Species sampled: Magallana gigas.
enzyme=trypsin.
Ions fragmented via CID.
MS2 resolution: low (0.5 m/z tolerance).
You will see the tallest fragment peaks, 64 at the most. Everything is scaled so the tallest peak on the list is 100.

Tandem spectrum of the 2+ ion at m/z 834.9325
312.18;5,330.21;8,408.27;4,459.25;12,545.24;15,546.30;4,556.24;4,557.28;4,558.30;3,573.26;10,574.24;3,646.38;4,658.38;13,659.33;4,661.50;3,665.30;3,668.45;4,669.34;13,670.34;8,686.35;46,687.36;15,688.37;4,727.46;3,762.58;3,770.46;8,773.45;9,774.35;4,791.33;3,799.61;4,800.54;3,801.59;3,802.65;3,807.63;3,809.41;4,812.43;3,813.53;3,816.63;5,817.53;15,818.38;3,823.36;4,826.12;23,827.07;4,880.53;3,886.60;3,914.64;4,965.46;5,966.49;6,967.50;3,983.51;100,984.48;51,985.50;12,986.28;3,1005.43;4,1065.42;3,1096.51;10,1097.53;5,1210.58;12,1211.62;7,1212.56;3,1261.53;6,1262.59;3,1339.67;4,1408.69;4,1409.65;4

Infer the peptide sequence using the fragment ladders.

Taking the precursor at m/z 834.9325 with its charge of 2+, we get a neutral mass of 1667.850 Da.

y ladder from the C-terminus, baseline water + proton = 19.018:
y ion 408.27: +389.25 = residues left unassigned
y ion 545.24: +136.97 = H
y ion 658.38: +113.14 = L/I
y ion 773.45: +115.07 = D
y ion 886.60: +113.15 = L/I
y ion 983.51: +96.91 = P
y ion 1096.51: +113.00 = L/I
y ion 1210.58: +114.07 = N
y ion 1339.67: +129.09 = E
What is left from the last y ion to MH+: 329.19 = residues left unassigned

Beginning at a proton (1.007), read the b ions from the N-terminus:
b ion 330.21: +329.20 = residues left unassigned
b ion 459.25: +129.04 = E
b ion 573.26: +114.01 = N
b ion 686.35: +113.09 = L/I
b ion 1261.53: +575.18 = residues left unassigned
b ion 1408.69: +147.16 = F
Between the last b ion and the whole peptide (MH+ - H2O): 242.16 = possibly E + L/I, or K/Q + N (order not shown)

From these steps alone: <gap 329.20>ENLPLDLHF<gap 242.16>. Each L may be isoleucine.

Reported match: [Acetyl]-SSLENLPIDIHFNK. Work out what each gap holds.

[Acetyl]-SSL weighs 329.159, for the gap of 329.20.
NK weighs 242.138, for the gap of 242.16.
The whole peptide comes to 1667.852 Da, against 1667.850 measured.

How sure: very high, 99%
Peak identities:
b3-H2O 312.18
b3 330.21
y3 408.27
b4 459.25
y4 545.24
y4 13C 546.30
b5-NH3 556.24
b5 573.26
b5 13C 574.24
y5 658.38
y5 13C 659.33
b6-H2O 668.45
b6-NH3 669.34
b6 686.35
b6 13C 687.36
y13^2+ 770.46
y6 773.45
y6 13C 774.35
precursor-H2O^2+ 826.12
y7 886.60
y8-H2O 965.46
y8-NH3 966.49
y8-NH3 13C 967.50
y8 983.51
y8 13C 984.48
y9 1096.51
y9 13C 1097.53
y10 1210.58
y10 13C 1211.62
b11 1261.53
b11 13C 1262.59
y11 1339.67
b12 1408.69
b12 13C 1409.65